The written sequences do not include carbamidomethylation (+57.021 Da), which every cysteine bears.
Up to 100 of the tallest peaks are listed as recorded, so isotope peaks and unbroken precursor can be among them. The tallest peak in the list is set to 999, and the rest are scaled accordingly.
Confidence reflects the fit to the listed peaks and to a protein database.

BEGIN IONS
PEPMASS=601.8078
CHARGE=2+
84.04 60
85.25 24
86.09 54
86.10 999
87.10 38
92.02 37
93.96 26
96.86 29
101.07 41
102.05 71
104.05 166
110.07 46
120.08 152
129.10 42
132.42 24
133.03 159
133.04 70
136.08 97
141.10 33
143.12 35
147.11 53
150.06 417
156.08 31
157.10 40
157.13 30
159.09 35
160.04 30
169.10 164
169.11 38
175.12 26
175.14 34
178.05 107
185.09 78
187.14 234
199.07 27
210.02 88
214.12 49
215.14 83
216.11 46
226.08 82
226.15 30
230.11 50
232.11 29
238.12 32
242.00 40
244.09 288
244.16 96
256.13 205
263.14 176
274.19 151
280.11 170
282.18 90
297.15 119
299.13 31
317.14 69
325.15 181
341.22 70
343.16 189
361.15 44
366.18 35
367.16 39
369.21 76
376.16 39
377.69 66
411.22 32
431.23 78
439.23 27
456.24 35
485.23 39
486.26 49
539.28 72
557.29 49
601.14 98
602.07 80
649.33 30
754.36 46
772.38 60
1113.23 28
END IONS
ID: ENVLTQSPAIM
How sure: 99%
Explained intensity: 61%
Cleavages seen: 7 of 10
Termini: one end was not made by the enzyme
Peaks accounted for: immonium E-H2O 84.04; immonium L/I 86.10; immonium L/I 13C 87.10; immonium Q 101.07; a1 102.05; immonium M 104.05; int PA-CO 141.10; y1 150.06; int SP-CO 157.10; int PA 169.10; int SP 185.09; int LT-CO 187.14; int NV 214.12; int LT 215.14; b2-H2O 226.08; int TQ 230.11; int SPA-H2O 238.12; b2 244.09; int SPA 256.13; y2 263.14; int PAI 282.18; int TQS-H2O 299.13; int TQS 317.14; b3-H2O 325.15; b3 343.16; int SPAI 369.21; y4 431.23; b4 456.24; b5-H2O 539.28; b5 557.29; b7 772.38

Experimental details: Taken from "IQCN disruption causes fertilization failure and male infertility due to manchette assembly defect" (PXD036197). Source species: Mus musculus. The study examines how loss of the IQ-motif protein IQCN causes sperm head defects and fertilization failure. Calmodulin was immunoprecipitated from testes of wild-type and Iqcn knockout mice (two per group) and co-precipitated proteins were quantified label-free by LC-MS to find calmodulin-binding proteins altered by IQCN loss. Sample conditions: strain: C57BL/6J; material: testis; time: 8 weeks of age; extract: calmodulin immunoprecipitation eluate. For digestion, trypsin was used. Measured on Q Exactive HF. Where isotope peaks gave a fragment's charge, it was converted to its singly charged m/z.